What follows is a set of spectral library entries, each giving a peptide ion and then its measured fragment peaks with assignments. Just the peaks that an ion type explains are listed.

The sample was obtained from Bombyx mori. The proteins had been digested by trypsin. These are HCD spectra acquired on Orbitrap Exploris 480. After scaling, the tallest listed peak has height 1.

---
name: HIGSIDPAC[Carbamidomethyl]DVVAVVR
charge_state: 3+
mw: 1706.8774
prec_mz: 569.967
mz: [169.10,171.11,175.12,201.12,223.16,229.12,251.15,257.16,270.18,276.07,360.69,373.26,396.21,444.29,508.29,543.36,605.31,623.32,642.43,757.46,791.41,917.49,988.53,1066.46]
RelativeIntensity: [0.09,0.07,0.42,0.09,0.15,0.07,0.17,0.07,0.06,0.15,0.10,0.09,0.06,0.32,0.08,0.54,0.06,1.00,0.24,0.31,0.20,0.47,0.07,0.17]
assignment: ["internal-PA","internal-IG","y1","internal-SI","a2","internal-ID","b2","y2-NH3","internal-VVA","internal-C[Carbamidomethyl]D","b7(2+)","y3","b8(2+)","y4","b5","y5","b6-H2O","b6","y6","y7","b8","y8","y9","b10"]
ID confidence: high, 99%

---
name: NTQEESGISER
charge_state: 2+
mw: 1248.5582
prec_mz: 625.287
mz: [175.12,188.10,189.09,198.09,199.07,212.10,216.10,217.08,230.11,240.10,258.11,326.15,327.13,344.16,391.19,473.20,504.28,508.74,561.30,648.33,759.37,777.38,888.41,906.42,1016.46,1017.45,1034.47]
RelativeIntensity: [0.39,0.32,0.05,0.15,0.06,0.08,0.31,0.07,0.17,0.12,0.10,0.10,0.04,0.06,0.42,0.06,0.06,0.28,0.31,0.62,0.07,0.65,0.13,1.00,0.11,0.29,0.51]
assignment: ["y1","a2","internal-ES-CO","b2-H2O","b2-NH3","internal-TQ-H2O","b2","internal-ES","internal-TQ","internal-QE-H2O","internal-QE","b3-H2O","b3-NH3","b3","y3","b4","y4","y9-H2O(2+)","y5","y6","y7-H2O","y7","y8-H2O","y8","y9-H2O","y9-NH3","y9"]
ID confidence: high, 99%

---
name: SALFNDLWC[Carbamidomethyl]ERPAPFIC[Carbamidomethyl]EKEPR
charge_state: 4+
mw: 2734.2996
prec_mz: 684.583
mz: [199.11,202.08,217.13,227.10,230.08,233.17,245.13,255.15,261.16,262.12,272.17,343.16,377.15,401.22,409.70,466.24,490.23,529.31,588.30,658.36,658.99,659.32,696.68,735.02,735.35,750.39,773.04,814.92,818.38,822.07,886.42,894.93,931.47,979.46,987.97,1044.51,1102.04,1157.57,1159.05,1175.59,1343.68]
RelativeIntensity: [0.09,0.08,0.05,0.13,0.31,0.45,0.06,0.05,0.11,0.17,1.00,0.24,0.38,0.07,0.11,0.08,0.09,0.19,0.14,0.16,0.12,0.23,0.09,0.07,0.11,0.15,0.10,0.15,0.42,0.06,0.07,0.61,0.16,0.05,0.93,0.36,0.28,0.14,0.21,0.11,0.11]
assignment: ["internal-EP-CO","internal-ND-CO","internal-PF-CO","internal-EP","internal-ND","internal-LF-CO","internal-PF","y2-NH3","internal-LF","internal-FN","y2","internal-NDL","internal-FND","y3","y6(2+)","y7(2+)","internal-LFND","y4","y9(2+)","y5","y15(3+)","y15(3+) isotope","y16(3+)","y17(3+)","y17(3+) isotope","y12(2+)","y18(3+)","y13(2+)","y6","b20(3+)","y14-NH3(2+)","y14(2+)","y7","y15-NH3(2+)","y15(2+)","y16(2+)","y17(2+)","y9-H2O","y18(2+)","y9","y11"]
ID confidence: high, 99%